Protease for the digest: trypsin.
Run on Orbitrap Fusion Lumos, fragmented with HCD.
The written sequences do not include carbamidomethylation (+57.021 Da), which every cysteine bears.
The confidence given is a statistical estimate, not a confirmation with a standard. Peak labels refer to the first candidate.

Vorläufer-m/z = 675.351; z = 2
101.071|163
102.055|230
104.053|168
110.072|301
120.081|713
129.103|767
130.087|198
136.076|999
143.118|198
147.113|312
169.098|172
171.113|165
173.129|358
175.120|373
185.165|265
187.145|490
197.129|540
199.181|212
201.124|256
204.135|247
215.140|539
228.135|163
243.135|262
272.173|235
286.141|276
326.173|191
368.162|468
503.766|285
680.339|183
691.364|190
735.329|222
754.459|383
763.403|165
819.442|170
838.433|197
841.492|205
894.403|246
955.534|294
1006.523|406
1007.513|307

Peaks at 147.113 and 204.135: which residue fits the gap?
gap=57.022; residue=glycine (G); residue mass=57.021

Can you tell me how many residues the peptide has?
Peptide length = 13 residues.

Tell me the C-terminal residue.
Lysine (K)

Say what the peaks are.
147.113: y1 +K
204.135: y2 +G
691.364: y7
838.433: y8 +F
1006.523: y10 +PA
503.766: y10²⁺
215.140: b2 +IT
129.103: y1-H2O
130.087: y1-NH3
197.129: b2-H2O
326.173: b3-H2O
187.145: a2
102.055: imm E
120.081: imm F

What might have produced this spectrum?
ITEPAFAESVTGK
ID confidence: 99%
Not ruled out: none

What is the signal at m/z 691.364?
The ion at m/z 691.364 is y7, corresponding to the last 7 residues (AESVTGK), charge 1+.